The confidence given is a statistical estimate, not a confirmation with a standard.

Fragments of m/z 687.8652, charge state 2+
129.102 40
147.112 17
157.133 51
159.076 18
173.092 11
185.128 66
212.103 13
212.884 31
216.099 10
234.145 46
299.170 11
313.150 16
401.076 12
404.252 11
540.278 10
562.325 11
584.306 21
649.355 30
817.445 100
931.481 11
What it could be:
#1 IATGTNPASGTAVSK | 99%
Modifications: none
Calculated monoisotopic mass: 1373.7151 Da
Mass error: +0.6 ppm
Share of listed intensity explained: 86%
Bond coverage: 8 of 14
Neutral mass: 1373.716 Da
Peaks accounted for:
* 129.102 = y1-H2O+
* 147.112 = y1+
* 157.133 = a2+
* 159.076 = internal TG
* 173.092 = internal AT
* 185.128 = b2+
* 212.103 = internal NP
* 216.099 = internal TN
* 234.145 = y2+
* 313.150 = internal TNP
* 404.252 = y4+
* 540.278 = b6-H2O+
* 562.325 = y6+
* 649.355 = y7+
* 817.445 = y9+
* 931.481 = y10+

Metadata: The sample was taken from Microbacterium sp. LEw-1055. Sample conditions: strain: Viu22. Proteins were cut into peptides with trypsin. MS instrument: Q Exactive HF.